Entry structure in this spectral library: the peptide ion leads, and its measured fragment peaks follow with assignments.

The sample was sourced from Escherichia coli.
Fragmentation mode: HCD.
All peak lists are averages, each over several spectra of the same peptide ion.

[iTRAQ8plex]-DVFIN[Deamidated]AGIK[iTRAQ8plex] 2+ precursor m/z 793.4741
101.088 35
110.072 100
129.103 60
139.087 179
141.093 126
141.103 110
143.100 204
143.111 66
145.100 249
145.110 170
147.109 266
149.117 196
157.097 95
158.082 30
159.077 20
159.104 94
160.088 50
161.111 134
162.095 34
163.098 131
163.111 136
165.118 79
166.102 190
170.101 24
175.119 85
188.111 96
201.184 765
203.184 318
205.191 337
215.121 29
219.194 615
221.195 222
223.201 225
229.119 22
233.132 52
244.093 41 internal N[Deamidated]AG
259.094 109
261.101 29
305.210 276 cleaved tag
319.189 88
322.237 40
323.221 73
376.248 21
418.297 31
420.238 999 b1
451.316 576 y1
491.313 82 a2
508.338 47
519.306 398 b2
550.385 27
564.400 110 y2
621.422 136 y3
638.379 102 a3
666.374 476 b3
692.460 376 y4
751.456 38 a4
779.461 282 b4
807.486 267 y5
894.483 322 b5
920.568 66 y6
1022.546 64 b7
1166.697 51 y8
1281.740 253
1283.712 59
Posterior probability: 99%

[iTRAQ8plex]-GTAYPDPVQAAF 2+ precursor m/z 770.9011
101.052 59
101.072 295 Imm-Q
136.076 186 Imm-Y
143.082 89 internal AA
143.100 35
145.100 48
147.109 40
149.117 30
154.098 38
155.082 93
166.087 277 y1
166.101 46
169.134 331 internal PV-CO
172.108 137 internal QA-CO
175.120 42
182.093 74
183.077 45
197.129 195 internal PV
200.103 223 internal QA
201.183 80
213.087 287 internal PD
214.155 79
219.193 75
228.135 38 internal VQ
237.124 105 y2
253.130 32
254.114 61
259.093 100
271.141 112 internal QAA
305.210 61 cleaved tag
310.140 100 internal PDP
325.188 386 internal PVQ
349.193 41
362.232 84 b1
376.151 28 internal YPD
381.214 46
396.225 85 internal PVQA
409.209 73 internal PDPV
418.209 64 y4-H2O
445.268 43 b2-H2O
451.314 32
455.234 38
463.279 127 b2
503.760 248
506.322 55 a3
516.307 54 b3-H2O
534.317 436 b3
537.267 69 internal PDPVQ
606.300 52
608.306 33 internal PDPVQA
652.841 51
669.385 174 a4
679.363 30 b4-H2O
696.378 42
697.381 846 b4
817.393 38
891.447 32 b6-H2O
908.455 45
909.461 999 b6
987.503 35
1006.515 45 b7
1077.583 65 a8
1105.581 211 b8
1114.544 34
Posterior probability: 99%

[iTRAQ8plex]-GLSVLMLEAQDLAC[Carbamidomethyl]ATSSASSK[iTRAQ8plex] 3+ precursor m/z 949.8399
101.072 156 Imm-Q
102.056 128 Imm-E
104.054 327 Imm-M
110.073 146
133.044 162 Imm-C(cam)
136.077 160
139.088 159
141.094 141
143.101 237
145.101 190
145.111 180
147.110 211
149.118 166
183.078 119
200.105 183 internal AQ
201.185 590
203.185 202
204.082 125 internal AC[Carbamidomethyl]-CO
205.192 234
212.105 130
219.195 565
221.196 200
223.203 217
229.120 153 internal DL
232.077 217 internal AC[Carbamidomethyl]
243.135 271 internal LE
244.095 366 internal QD
245.134 115 internal LM
298.107 141
305.212 310 cleaved tag
311.138 141
312.159 168
315.135 414 internal AQD
333.125 121 internal C[Carbamidomethyl]AT
362.234 131 b1
387.757 323
444.175 150 internal EAQD
451.319 639 y1
453.277 315
475.319 235 b2
509.820 311
538.352 328 y2
557.261 120
562.353 250 b3
574.342 281
609.862 130
625.385 493 y3
643.410 128 b4-H2O
661.422 498 b4
696.423 325 y4
731.406 166
774.507 934 b5
783.456 351 y5
870.488 416 y6
905.548 999 b6
971.537 420 y7
986.440 128
1018.633 488 b7
1042.575 235 y8
1147.677 524 b8
1202.607 267 y9
1218.717 228 b9
1273.645 153 y10
1461.806 187 b11
Posterior probability: 99%

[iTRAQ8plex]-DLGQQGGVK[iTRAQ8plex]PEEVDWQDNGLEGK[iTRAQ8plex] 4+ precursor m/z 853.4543
101.072 299 Imm-Q
110.072 226
129.103 93 internal GV-CO
130.066 287
132.082 84
136.077 109
139.088 222
141.094 152
141.103 178
143.101 305
145.101 336
145.111 202
147.110 269
149.117 240
157.098 99 internal GV
159.093 760 Imm-W
161.112 109
163.100 135
163.111 168
165.119 100
166.103 267
170.061 90
175.120 126
186.089 116 internal GQ
199.109 91 internal PE-CO
201.184 914
203.185 328
205.192 330
219.195 905
221.196 253
223.202 286
227.104 212 internal PE
259.093 84 internal EE
274.121 103
305.211 387 cleaved tag
323.222 338
356.148 193 internal PEE
376.248 99
420.240 626 b1
451.318 336 y1
508.340 989 y2
533.324 204 b2
570.244 210 internal PEEVD
590.347 151 b3
619.374 188 y3-H2O
637.385 696 y3
718.406 209 b4
732.444 110
745.941 87
746.443 999 b9^2
750.469 136 y4
807.489 198 y5
846.464 163 b5
859.491 117 b11^2
924.014 173 b12^2
960.514 211 b7
973.546 87 b13^2
1019.537 88 y7-NH3
1031.063 369 b14^2
1037.558 170
1059.585 218 b8
1076.603 101
1187.665 103
1188.652 101
Posterior probability: 99%